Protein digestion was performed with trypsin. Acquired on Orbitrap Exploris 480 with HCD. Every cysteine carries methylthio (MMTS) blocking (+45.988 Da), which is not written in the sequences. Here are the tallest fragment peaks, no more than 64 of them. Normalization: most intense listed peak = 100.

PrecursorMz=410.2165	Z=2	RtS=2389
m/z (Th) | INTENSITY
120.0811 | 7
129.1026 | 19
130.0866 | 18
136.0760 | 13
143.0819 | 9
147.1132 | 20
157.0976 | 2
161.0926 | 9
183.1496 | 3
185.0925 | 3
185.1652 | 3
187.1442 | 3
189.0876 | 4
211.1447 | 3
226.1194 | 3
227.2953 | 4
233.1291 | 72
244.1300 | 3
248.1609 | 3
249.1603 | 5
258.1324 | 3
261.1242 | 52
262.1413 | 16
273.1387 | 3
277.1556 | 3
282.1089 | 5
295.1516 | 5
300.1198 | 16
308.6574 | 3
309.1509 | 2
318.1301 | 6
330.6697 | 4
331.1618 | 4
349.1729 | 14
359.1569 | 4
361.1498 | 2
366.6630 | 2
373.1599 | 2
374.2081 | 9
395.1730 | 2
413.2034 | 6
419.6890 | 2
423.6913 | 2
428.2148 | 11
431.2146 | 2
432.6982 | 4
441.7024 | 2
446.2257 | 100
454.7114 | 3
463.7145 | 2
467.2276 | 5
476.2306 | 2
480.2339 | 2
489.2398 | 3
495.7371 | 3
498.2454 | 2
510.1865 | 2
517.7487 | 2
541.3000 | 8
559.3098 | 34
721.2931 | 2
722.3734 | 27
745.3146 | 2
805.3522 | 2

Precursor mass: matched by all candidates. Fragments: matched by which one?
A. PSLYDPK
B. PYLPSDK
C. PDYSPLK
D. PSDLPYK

Answer: B

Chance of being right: 0.99
Fragment ions: y1 +K 147.1132, y2 +D 262.1413, y3 +S 349.1729, y4 +P 446.2257, y5 +L 559.3098, y6 +Y 722.3734, b2 +PY 261.1242, b3 +L 374.2081, y1-H2O 129.1026, y1-NH3 130.0866, y2-H2O 244.1300, y3-H2O 331.1618, y4-H2O 428.2148, y5-H2O 541.3000, a2 233.1291, int PS-CO 157.0976, int LP-CO 183.1496, int PS 185.0925, int LP 211.1447, int YL-CO 249.1603, int YL 277.1556, int PSD-H2O 282.1089, int PSD 300.1198, int LPSD 413.2034, imm Y 136.0760